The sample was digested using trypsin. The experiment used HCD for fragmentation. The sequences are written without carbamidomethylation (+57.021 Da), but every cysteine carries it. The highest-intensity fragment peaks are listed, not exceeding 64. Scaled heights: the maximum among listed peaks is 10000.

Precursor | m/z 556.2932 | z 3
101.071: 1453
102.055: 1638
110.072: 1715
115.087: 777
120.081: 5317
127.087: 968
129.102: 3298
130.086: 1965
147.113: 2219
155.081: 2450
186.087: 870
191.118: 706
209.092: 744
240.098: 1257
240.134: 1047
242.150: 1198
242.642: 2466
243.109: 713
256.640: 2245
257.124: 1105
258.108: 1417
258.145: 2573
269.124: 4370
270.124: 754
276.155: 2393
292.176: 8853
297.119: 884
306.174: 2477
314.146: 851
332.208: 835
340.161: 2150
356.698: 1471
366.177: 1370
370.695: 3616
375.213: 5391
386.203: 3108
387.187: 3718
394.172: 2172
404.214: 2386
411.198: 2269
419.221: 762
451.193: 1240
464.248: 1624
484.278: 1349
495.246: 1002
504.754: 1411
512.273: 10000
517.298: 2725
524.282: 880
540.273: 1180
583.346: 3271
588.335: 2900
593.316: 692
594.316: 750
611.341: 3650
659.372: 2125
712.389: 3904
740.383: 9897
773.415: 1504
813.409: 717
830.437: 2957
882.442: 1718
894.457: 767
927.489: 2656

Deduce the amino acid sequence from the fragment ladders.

Precursor m/z = 556.2932, charge = 3+, neutral mass = 1665.858 Da.

Reading the y ions from the C-terminus, with water plus a proton (19.018) as the start:
y1 147.113: +128.095 = K
y2 276.155: +129.042 = E
y3 404.214: +128.059 = Q
y4 517.298: +113.084 = L/I
y5 588.335: +71.037 = A
y6 659.372: +71.037 = A
y7 773.415: +114.043 = N
y8 830.437: +57.022 = G
y9 927.489: +97.052 = P
From the final y ion to the whole peptide (MH+): 739.38 = a gap of unknown composition

Series: b; read from: N-terminus; start: a proton (1.007):
b(n) 375.213: +374.206 = a gap of unknown composition
b(n) 512.273: +137.060 = H
b(n) 611.341: +99.068 = V
b(n) 740.383: +129.042 = E
b(n) 894.457: +154.074 = a gap, perhaps G + P

These singly charged ions give only part of the sequence: {374.206}HVEPGNAALQEK. Read L as L or I.

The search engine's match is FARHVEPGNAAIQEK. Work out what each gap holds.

374.206: FAR, 374.207 by calculation
Calculated mass 1665.859 Da; observed 1665.858 Da.

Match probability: 0.99
Identified fragments:
mz,ion
101.071,imm. Q
102.055,imm. E
110.072,imm. H
120.081,imm. F
127.087,int. PG-CO
129.102,y1-H2O
130.086,y1-NH3
147.113,y1
155.081,int. PG
186.087,int. NA
191.118,a2
240.098,int. QE-H2O
242.150,int. IQ
243.109,int. GNA
256.640,b4(2+)
257.124,int. NAA
258.108,int. QE
258.145,y2-H2O
269.124,int. PGN
276.155,y2
306.174,b5(2+)
314.146,int. GNAA
340.161,int. PGNA
366.177,int. HVE
370.695,b6(2+)
375.213,b3
386.203,y3-H2O
387.187,y3-NH3
404.214,y3
411.198,int. PGNAA
419.221,b7(2+)
464.248,y9(2+)
484.278,a4
495.246,b4-NH3
504.754,b9(2+)
512.273,b4
517.298,y4
524.282,int. PGNAAI
540.273,b10(2+)
583.346,a5
588.335,y5
594.316,b5-NH3
611.341,b5
659.372,y6
712.389,a6
740.383,b6
773.415,y7
813.409,y8-NH3
830.437,y8
894.457,b8
927.489,y9